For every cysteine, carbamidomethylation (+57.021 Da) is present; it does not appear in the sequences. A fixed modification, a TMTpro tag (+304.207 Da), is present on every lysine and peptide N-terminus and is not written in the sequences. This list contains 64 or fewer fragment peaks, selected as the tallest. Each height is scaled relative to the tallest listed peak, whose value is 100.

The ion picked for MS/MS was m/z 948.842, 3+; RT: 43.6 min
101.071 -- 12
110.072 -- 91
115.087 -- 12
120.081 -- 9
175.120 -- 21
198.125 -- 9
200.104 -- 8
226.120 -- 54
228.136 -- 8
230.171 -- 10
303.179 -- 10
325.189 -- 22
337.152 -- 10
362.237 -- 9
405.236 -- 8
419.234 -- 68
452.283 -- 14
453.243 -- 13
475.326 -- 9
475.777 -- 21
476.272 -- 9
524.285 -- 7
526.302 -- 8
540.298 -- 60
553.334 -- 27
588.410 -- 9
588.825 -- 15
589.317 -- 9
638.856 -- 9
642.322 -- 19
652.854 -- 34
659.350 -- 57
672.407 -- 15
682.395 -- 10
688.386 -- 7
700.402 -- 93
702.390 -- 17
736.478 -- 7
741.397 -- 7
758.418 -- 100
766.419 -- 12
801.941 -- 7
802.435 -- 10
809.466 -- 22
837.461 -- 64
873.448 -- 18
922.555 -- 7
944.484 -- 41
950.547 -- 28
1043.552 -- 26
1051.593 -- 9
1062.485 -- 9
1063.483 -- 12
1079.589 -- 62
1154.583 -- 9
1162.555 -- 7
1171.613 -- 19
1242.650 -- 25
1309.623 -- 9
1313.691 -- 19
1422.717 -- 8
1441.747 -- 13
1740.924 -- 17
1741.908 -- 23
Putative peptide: FTFHLEPQVQAAQVADVPATSQR (0.99)
Matched intensity: 84%
Neutral mass: 2843.504 Da
Stretches of unproven order: P18-S21
Fragment ions:
y7+	758.418
b3+	700.402
H immonium	110.072
b4++	419.234
b4+	837.461
b6+	1079.589
b6++	540.298
y6+	659.350
internal PQ	226.120
y9+	944.484
b8++	652.854
b5+	950.547
b2+	553.334
y10+	1043.552
y12+	1242.650
a4+	809.466
internal PQV	325.189
b5++	475.777
y1+	175.120
y13+	1313.691
y11+	1171.613
y6-NH3+	642.322
y8+	873.448
b9++	702.390
a3+	672.407
b7++	588.825
b1+	452.283
y14+	1441.747
Q immonium	101.071
b10++	766.419
b3-H2O+	682.395
y2+	303.179
y11-NH3+	1154.583
internal PQ-CO	198.125
F immonium	120.081
a6+	1051.593
internal QA	200.104
internal QV	228.136
b11++	801.941
a5+	922.555
y7-NH3+	741.397
internal PQVQA	524.285

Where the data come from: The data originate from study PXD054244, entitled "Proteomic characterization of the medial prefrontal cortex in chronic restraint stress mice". In terms of species, the sample is from Mus musculus. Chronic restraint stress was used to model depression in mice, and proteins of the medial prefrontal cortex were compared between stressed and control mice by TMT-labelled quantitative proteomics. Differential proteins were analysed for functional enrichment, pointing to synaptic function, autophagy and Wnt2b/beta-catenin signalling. Sample conditions: material: medial prefrontal cortex. Cleavage enzyme: trypsin. What were the spectra measured on? Orbitrap Fusion Lumos.